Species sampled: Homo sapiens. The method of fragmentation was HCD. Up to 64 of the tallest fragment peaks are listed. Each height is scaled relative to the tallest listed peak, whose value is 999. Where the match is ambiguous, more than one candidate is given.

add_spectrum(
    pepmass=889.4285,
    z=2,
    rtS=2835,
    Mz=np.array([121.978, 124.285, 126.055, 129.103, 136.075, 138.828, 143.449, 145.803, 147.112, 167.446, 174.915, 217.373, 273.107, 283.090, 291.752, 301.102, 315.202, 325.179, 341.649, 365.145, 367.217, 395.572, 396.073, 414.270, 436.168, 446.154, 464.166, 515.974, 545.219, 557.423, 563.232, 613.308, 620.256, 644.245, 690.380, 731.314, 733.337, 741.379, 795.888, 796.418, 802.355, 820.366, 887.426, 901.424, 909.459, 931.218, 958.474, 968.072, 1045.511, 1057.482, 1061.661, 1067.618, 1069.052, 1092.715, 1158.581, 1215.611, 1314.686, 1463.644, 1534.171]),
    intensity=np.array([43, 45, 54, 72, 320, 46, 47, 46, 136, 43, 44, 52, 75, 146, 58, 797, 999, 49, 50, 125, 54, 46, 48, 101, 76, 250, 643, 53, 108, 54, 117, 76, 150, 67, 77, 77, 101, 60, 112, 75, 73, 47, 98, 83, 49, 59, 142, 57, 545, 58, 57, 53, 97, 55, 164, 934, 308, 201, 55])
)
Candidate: [Acetyl]-EEYVGLSANQC[Carbamidomethyl]AVPAK
Match probability: 99%
Mods: acetylation on the N-terminus and carbamidomethylation on C11
Calculated monoisotopic mass: 1776.8353 Da
Cleavages seen: 9 of 15
From protein: Trefoil factor 3 (TFF3, Q07654)
Protein positions: 22-37
What each peak is: 129.10 y1-18 | 136.08 Y immonium | 147.11 y1 | 273.11 a2 | 283.09 b2-18 | 301.10 b2 | 315.20 y3 | 414.27 y4 | 436.17 a3 | 446.15 b3-18 | 464.17 b3 | 545.22 b4-18 | 563.23 b4 | 620.26 b5 | 733.34 b6 | 802.36 b7-18 | 820.37 b7 | 958.47 y9 | 1045.51 y10 | 1158.58 y11 | 1215.61 y12 | 1314.69 y13 | 1463.64 b13